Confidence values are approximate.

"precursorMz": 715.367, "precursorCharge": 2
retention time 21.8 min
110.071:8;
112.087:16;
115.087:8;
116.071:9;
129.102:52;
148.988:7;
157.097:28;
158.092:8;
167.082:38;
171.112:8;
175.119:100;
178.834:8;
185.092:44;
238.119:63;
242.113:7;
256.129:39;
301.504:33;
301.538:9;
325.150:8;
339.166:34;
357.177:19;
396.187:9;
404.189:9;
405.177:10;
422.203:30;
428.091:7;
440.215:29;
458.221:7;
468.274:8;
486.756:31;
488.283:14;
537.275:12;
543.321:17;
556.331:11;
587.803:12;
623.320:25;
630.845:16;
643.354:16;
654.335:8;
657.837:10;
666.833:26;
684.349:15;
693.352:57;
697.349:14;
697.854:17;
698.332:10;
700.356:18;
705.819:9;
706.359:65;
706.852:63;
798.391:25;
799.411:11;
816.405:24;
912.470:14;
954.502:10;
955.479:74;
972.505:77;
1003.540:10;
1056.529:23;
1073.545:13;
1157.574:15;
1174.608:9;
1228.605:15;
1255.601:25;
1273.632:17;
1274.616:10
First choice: PSATTPTMSAGPRR
Confidence: very strong, 99%
Alternatives: -
Modifications: none
Chemical formula: C58H100N20O20S
Calculated monoisotopic mass: 1428.7143 Da
Explained intensity: 65%
Bond coverage: 8 of 13
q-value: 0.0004
Precursor neutral mass: 1428.719 Da
Order not fixed by the main ion series: P6-M8, A10-R13
Annotation:
m/z 175.12: y1
m/z 556.33: y5
m/z 643.35: y6
m/z 972.51: y9
m/z 486.76: y9^2+
m/z 1073.55: y10
m/z 537.28: y10^2+
m/z 1174.61: y11
m/z 587.80: y11^2+
m/z 623.32: y12^2+
m/z 666.83: y13^2+
m/z 185.09: b2
m/z 256.13: b3
m/z 357.18: b4
m/z 458.22: b5
m/z 1255.60: b13
m/z 158.09: y1-NH3
m/z 468.27: y4-NH3
m/z 954.50: y9-H2O
m/z 955.48: y9-NH3
m/z 1056.53: y10-NH3
m/z 1157.57: y11-NH3
m/z 1228.61: y12-NH3
m/z 657.84: y13-H2O^2+
m/z 167.08: b2-H2O
m/z 238.12: b3-H2O
m/z 339.17: b4-H2O
m/z 440.22: b5-H2O
m/z 157.10: a2
m/z 706.36: precursor-H2O^2+
m/z 706.85: precursor-NH3^2+
m/z 112.09: immonium R-NH3

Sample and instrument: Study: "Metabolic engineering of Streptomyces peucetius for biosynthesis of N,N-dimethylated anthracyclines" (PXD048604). Sample species: Streptomyces peucetius subsp. caesius. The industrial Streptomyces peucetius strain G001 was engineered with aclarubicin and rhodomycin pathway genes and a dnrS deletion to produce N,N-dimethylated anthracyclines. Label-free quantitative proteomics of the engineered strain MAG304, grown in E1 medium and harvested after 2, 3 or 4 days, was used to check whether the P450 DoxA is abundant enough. The protease here was trypsin. Fragment spectra were generated by HCD and measured on Q Exactive HF.